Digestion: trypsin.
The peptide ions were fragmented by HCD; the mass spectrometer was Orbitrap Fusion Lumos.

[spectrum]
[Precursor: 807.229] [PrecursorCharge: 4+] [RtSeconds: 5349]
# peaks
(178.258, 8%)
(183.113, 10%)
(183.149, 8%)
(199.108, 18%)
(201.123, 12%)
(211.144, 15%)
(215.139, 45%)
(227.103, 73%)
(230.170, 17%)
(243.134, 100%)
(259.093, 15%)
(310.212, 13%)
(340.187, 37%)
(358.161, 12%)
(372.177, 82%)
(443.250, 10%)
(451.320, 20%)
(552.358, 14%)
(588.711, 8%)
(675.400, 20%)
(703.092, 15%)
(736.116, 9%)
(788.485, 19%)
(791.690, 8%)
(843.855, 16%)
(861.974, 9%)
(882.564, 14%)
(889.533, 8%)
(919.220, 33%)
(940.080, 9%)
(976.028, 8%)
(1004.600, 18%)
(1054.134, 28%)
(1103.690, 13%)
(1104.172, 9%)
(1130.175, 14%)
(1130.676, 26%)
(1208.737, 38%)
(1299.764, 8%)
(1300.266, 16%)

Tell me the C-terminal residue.
Lysine (K)

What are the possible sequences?
IEEVPELPLVVEDK(+304.21)VEGYK(+304.21)K(+304.21) 0.99

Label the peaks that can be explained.
* 451.320 = y1
* 552.358 = y4^2
* 882.564 = y7^2
* 588.711 = y7^3
* 940.080 = y8^2
* 1004.600 = y9^2
* 1054.134 = y10^2
* 703.092 = y10^3
* 736.116 = y11^3
* 1208.737 = y13^2
* 843.855 = y14^3
* 919.220 = y16^3
* 243.134 = b2
* 372.177 = b3
* 215.139 = a2
* 183.149 = int(LP-CO)
* 199.108 = int(PE-CO)
* 211.144 = int(LP)
* 227.103 = int(PE)
* 259.093 = int(EE)
* 310.212 = int(PLV)
* 340.187 = int(PEL)
* 358.161 = int(EEV)

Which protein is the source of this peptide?
Large ribosomal subunit protein uL4 (Rpl4, Q9D8E6), residues 144 to 163.